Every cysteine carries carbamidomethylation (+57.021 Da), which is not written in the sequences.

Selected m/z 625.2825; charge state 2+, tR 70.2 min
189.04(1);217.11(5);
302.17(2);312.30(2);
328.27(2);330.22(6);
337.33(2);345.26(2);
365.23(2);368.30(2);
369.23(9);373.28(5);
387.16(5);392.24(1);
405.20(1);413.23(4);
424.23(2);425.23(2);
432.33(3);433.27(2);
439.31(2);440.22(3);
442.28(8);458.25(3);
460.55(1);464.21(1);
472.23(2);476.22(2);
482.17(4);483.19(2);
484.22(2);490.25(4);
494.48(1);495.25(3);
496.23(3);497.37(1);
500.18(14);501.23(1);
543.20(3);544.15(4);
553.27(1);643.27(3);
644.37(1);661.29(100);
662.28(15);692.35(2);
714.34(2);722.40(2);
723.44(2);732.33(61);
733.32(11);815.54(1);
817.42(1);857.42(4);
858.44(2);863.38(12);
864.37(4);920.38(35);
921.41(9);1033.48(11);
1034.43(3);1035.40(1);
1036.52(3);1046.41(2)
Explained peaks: y6 (661.29), y7 +A (732.33), y8 +M (863.38), y8++ (432.33), y9 +G (920.38), y10 +L (1033.48), b2 +SE (217.11), b3 +L (330.22), b4 +G (387.16), b10 (1046.41), y6-H2O (643.27), y7-H2O (714.34), b4-H2O (369.23), b5-H2O (500.18), a5 (490.25), b5-H2O M+1 (501.23), y6 M+1 (662.28), y7 M+1 (733.32), y8 M+1 (864.37), y9 M+1 (921.41), y10 M+1 (1034.43)
Ranked matches:
- SELGMAPMNDGK (99%)
PTMs: none | Formula: C50H84N14O19S2 | Precursor error: +2.1 ppm | Cleavages seen: 6 of 11 | Source protein: Ribosome-recycling factor (frr, P61302) | Residues: 86-97 | Organism: Bdellovibrio bacteriovorus | Precursor neutral mass: 1248.550 Da

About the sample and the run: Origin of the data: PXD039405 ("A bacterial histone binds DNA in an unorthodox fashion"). Recorded for this sample: organism: Bdellovibrio bacteriovorus; material: cells; extract: sucrose gradient top fraction (soluble cytosolic proteins); method: LTQ Orbitrap Velos, CID, 120 min stepped gradient. Digestion was done with trypsin. Peptide fragmentation: CID. The fragment scans are low resolution (about ±0.5 m/z).